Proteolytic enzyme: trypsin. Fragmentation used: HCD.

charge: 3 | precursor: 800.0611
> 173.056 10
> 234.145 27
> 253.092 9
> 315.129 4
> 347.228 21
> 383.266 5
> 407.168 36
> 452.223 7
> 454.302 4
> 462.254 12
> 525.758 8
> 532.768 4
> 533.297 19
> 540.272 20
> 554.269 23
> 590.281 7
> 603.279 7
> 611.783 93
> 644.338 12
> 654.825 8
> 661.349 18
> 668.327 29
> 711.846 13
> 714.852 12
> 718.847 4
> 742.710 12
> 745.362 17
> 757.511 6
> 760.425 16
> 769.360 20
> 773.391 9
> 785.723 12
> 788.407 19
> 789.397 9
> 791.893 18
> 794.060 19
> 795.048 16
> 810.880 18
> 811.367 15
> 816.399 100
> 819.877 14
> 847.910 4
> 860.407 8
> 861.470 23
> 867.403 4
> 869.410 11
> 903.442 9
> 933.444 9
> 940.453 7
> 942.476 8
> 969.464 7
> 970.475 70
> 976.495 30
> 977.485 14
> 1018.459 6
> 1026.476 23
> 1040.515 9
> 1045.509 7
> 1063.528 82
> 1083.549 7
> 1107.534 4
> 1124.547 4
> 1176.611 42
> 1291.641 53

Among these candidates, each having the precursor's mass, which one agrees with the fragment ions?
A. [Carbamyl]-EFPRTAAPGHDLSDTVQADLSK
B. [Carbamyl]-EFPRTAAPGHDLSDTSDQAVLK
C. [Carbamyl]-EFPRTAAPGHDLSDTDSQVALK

Option: A; peptide: [Carbamyl]-EFPRTAAPGHDLSDTVQADLSK.

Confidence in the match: confident
Ion assignments: 816.399 (b7), 611.783 (b11(2+)), 1063.528 (y10), 970.475 (b9), 1291.641 (y12), 1176.611 (y11), 407.168 (internal-PGHD), 976.495 (y9), 668.327 (b12(2+)), 234.145 (y2), 861.470 (y8), 554.269 (b10(2+)), 1026.476 (b19(2+)), 347.228 (y3), 769.360 (b14(2+)), 533.297 (y5), 788.407 (a7), 794.060 (prec-18(3+)), 791.893 (y15(2+)), 810.880 (b15-18(2+)), 661.349 (y6), 745.362 (b6), 760.425 (y7), 811.367 (b15-17(2+)), 819.877 (b15(2+)), 711.846 (b13(2+)), 462.254 (y4), 714.852 (y13(2+)), 742.710 (y21(3+)), 869.410 (b16(2+)), 173.056 (b1), 933.444 (b17(2+)), 253.092 (internal-HD), 942.476 (a9), 860.407 (b16-18(2+)), 603.279 (b11-17(2+)), 1045.509 (y10-18), 1107.534 (b10), 315.129 (internal-QAD)